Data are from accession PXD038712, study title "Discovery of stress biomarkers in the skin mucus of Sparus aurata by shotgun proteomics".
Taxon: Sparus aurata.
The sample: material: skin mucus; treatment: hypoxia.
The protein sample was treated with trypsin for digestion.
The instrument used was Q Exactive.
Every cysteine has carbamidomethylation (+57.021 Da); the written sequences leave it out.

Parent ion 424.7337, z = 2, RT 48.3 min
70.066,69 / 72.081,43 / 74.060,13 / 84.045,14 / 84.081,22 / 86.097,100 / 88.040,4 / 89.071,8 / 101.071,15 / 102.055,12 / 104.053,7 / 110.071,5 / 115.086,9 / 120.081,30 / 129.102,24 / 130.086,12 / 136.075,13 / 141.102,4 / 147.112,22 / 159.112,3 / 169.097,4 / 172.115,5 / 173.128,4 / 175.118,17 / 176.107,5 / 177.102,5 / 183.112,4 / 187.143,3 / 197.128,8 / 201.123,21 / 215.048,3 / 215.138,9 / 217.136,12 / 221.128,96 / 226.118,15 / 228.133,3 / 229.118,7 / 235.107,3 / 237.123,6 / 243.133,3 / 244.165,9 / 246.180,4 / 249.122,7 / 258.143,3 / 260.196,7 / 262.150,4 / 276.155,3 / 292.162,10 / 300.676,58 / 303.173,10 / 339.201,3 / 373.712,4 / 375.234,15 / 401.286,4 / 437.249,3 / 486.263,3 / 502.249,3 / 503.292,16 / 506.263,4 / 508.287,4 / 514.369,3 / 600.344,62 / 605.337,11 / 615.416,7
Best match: TFPQLSR (prob. 98%)
Formula: C38H61N11O11 | Calculated mass: 847.4552 Da | Error: -2.8 ppm | Matched intensity: 63% | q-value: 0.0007 | Source protein: Beta-hexosaminidase (HEXB, A0A671W3X0) | Residues: 245-251 | Order taken from the database: T1-F2
Assignments: immonium L/I = 86.097, a2+ = 221.128, immonium P = 70.066, y5+ = 600.344, y5++ = 300.676, immonium F = 120.081, int(LS) = 201.123, y1+ = 175.118, y4+ = 503.292, y3+ = 375.234, int(PQ) = 226.118, immonium Q = 101.071, immonium Q-NH3 = 84.045, a1+ = 74.060, y5-NH3++ = 292.162, b2+ = 249.122, int(LS-CO) = 173.128, int(LS-H2O) = 183.112, y2+ = 262.150, y4-NH3+ = 486.263, int(PQL) = 339.201